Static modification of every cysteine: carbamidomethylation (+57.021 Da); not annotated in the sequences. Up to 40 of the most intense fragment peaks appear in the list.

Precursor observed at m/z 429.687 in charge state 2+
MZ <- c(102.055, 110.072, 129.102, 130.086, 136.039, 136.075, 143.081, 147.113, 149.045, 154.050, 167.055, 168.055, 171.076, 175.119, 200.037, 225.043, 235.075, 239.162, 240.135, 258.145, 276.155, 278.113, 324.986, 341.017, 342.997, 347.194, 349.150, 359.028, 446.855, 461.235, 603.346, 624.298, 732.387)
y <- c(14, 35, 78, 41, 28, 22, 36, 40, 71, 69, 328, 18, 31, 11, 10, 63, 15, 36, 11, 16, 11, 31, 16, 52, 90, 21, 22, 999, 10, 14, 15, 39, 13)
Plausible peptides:
1. SM(ox)YNAEK	strong
Mods: oxidation on M2
Calculated mass: 857.3589 Da
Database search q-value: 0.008
Neutral mass: 857.359 Da
Order taken from the database: S1-M2
Peak annotations: 147.113 y1, 276.155 y2, 347.194 y3, 461.235 y4, 624.298 y5, 235.075 b2, 129.102 y1-H2O, 130.086 y1-NH3, 258.145 y2-H2O, 171.076 b2-CH4SO, 102.055 immonium E, 136.075 immonium Y

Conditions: The analysed material came from Arabidopsis thaliana. The proteins had been digested by trypsin. Instrument: Q Exactive Plus, HCD.